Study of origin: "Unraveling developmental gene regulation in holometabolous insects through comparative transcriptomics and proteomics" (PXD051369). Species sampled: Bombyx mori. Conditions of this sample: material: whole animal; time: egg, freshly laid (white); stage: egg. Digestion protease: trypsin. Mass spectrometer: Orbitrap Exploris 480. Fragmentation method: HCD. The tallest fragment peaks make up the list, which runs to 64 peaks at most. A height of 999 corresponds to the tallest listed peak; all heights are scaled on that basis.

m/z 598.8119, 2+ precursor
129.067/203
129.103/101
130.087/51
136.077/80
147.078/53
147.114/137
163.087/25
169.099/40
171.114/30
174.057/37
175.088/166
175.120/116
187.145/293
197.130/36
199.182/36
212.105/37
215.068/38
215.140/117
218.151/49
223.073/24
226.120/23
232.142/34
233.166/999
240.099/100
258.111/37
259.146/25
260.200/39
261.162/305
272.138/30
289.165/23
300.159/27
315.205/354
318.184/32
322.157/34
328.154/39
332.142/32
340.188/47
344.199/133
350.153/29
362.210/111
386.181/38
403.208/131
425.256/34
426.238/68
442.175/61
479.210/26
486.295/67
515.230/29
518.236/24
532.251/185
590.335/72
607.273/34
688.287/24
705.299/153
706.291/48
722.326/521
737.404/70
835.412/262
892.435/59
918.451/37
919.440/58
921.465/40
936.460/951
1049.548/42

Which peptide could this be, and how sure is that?
FITLW(kyn)ENNR [fairly confident]

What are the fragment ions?
175.120 -> y(1), 187.145 -> internal-IT-28, 197.130 -> internal-IT-18, 215.140 -> internal-IT, 233.166 -> a(2), 261.162 -> b(2), 272.138 -> y(2)-17, 289.165 -> y(2), 344.199 -> b(3)-18, 362.210 -> b(3), 386.181 -> y(3)-17, 403.208 -> y(3), 532.251 -> y(4), 705.299 -> y(5)-17, 722.326 -> y(5), 835.412 -> y(6), 918.451 -> y(7)-18, 919.440 -> y(7)-17, 936.460 -> y(7), 1049.548 -> y(8)

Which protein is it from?
Low molecular mass lipoprotein PBMHPC-23 (P09338), residues 154 to 162 (shared; other genes: 6).

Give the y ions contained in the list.
y1, y2, y3, y4, y5, y6, y7 and y8.

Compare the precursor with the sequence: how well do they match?
The expected m/z is 598.8066, making the error +8.9 ppm.